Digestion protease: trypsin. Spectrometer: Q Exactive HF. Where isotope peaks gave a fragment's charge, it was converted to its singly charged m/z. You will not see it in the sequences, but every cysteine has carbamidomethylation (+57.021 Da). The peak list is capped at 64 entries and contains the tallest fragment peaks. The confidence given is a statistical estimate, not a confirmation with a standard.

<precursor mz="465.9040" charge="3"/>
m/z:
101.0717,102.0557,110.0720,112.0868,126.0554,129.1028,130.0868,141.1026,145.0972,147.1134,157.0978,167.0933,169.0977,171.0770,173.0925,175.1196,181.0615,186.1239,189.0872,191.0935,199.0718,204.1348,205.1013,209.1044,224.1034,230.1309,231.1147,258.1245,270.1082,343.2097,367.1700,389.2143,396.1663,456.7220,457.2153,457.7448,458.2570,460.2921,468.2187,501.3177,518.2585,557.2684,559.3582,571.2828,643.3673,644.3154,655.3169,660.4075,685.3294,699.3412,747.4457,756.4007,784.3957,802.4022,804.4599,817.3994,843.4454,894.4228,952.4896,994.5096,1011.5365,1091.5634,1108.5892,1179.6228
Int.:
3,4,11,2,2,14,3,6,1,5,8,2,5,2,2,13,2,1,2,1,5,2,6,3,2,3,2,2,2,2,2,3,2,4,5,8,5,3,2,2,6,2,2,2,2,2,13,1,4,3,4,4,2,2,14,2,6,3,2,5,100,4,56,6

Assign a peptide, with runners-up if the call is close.
ESAPPAAESGRPAR
Confidence: 0.99

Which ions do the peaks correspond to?
102.0557 a1; 112.0868 R-17 immonium; 141.1026 internal-AP-28; 169.0977 internal-AP; 175.1196 y1; 189.0872 a2; 199.0718 b2-18; 270.1082 b3-18; 343.2097 y3; 457.7448 y9(2+); 643.3673 y6; 843.4454 y8; 994.5096 y10-17; 1011.5365 y10; 1091.5634 y11-17; 1108.5892 y11; 1179.6228 y12

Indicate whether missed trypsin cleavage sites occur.
No missed cleavages.

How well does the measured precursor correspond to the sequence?
Error 0.0 ppm vs. calculated m/z 465.9040.

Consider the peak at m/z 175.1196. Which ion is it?
m/z 175.1196 is assigned as y1, that is, the last residue (R), charge 1+.

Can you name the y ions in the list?
y1, y3, y6, y8, y9, y10, y11 and y12.